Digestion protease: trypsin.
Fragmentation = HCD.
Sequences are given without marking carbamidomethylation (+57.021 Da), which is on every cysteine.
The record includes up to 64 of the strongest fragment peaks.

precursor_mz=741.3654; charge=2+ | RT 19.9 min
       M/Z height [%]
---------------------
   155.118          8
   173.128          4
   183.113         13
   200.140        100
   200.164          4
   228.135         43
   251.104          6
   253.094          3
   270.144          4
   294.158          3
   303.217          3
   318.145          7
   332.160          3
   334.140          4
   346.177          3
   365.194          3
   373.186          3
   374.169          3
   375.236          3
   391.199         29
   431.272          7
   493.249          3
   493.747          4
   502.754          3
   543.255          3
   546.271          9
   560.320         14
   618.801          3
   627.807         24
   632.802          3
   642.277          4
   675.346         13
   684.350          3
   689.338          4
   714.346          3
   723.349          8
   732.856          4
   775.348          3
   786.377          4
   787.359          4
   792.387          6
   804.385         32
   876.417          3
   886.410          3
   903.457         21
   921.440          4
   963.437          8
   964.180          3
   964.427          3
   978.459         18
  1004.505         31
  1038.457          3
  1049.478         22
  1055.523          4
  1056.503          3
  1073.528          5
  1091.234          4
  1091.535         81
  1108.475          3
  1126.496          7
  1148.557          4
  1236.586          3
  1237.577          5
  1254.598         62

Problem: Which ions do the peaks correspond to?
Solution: 303.22 y2; 431.27 y3; 560.32 y4; 675.35 y5; 804.39 y6; 903.46 y7; 1004.51 y8; 502.75 y8++; 1091.54 y9; 546.27 y9++; 1254.60 y10; 627.81 y10++; 684.35 y11++; 228.14 b2; 391.20 b3; 786.38 y6-H2O; 787.36 y6-NH3; 493.75 y8-H2O++; 1073.53 y9-H2O; 1236.59 y10-H2O; 1237.58 y10-NH3; 618.80 y10-H2O++; 373.19 b3-H2O; 374.17 b3-NH3; 200.14 a2; 732.86 precursor-NH3++; 251.10 int(YS)

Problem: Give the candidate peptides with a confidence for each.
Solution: NLYSTVEDEQRK
Probability correct: 99%

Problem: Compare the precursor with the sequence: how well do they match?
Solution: By calculation the m/z is 741.3652, which means an error of +0.3 ppm.

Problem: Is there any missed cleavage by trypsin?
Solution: 1, namely after R11.

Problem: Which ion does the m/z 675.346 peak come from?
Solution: The annotation at m/z 675.346 is y5, which stands for the last 5 residues (DEQRK), charge 1+.

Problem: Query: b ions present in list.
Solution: b2 and b3.